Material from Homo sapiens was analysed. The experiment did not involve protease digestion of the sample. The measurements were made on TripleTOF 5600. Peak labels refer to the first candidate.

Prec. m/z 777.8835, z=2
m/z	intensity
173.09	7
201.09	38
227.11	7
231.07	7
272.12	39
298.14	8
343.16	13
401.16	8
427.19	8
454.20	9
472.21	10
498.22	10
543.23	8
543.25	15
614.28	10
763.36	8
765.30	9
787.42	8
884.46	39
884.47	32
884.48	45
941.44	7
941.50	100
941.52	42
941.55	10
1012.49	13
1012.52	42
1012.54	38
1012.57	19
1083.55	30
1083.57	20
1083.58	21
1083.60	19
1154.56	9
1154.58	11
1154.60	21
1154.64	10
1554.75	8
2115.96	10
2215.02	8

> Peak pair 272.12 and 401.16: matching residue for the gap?
The spacing comes out at 129.04. That corresponds to glutamate (E), residue mass 129.04.

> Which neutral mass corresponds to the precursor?
1553.752 Da [(m/z − 1.00728) × 2].

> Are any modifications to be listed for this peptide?
Modifications to report: none.

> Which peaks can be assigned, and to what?
* 787.42 = y7+
* 884.47 = y8+
* 941.50 = y9+
* 1012.52 = y10+
* 1083.57 = y11+
* 1154.60 = y12+
* 201.09 = b2+
* 272.12 = b3+
* 401.16 = b4+
* 472.21 = b5+
* 543.25 = b6+
* 614.28 = b7+
* 454.20 = b5-H2O+
* 173.09 = a2+
* 1554.75 = parent+
* 343.16 = internal-AEAA

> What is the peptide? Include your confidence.
AEAEAAAGPGPCERLL (99%)

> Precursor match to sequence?
With a calculated m/z of 777.8827, the error comes to +1.1 ppm.

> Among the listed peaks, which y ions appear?
y7, y8, y9, y10, y11 and y12.

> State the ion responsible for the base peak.
The signal at m/z 941.50 corresponds to y9+, namely the last 9 residues (GPGPCERLL), charge 1+.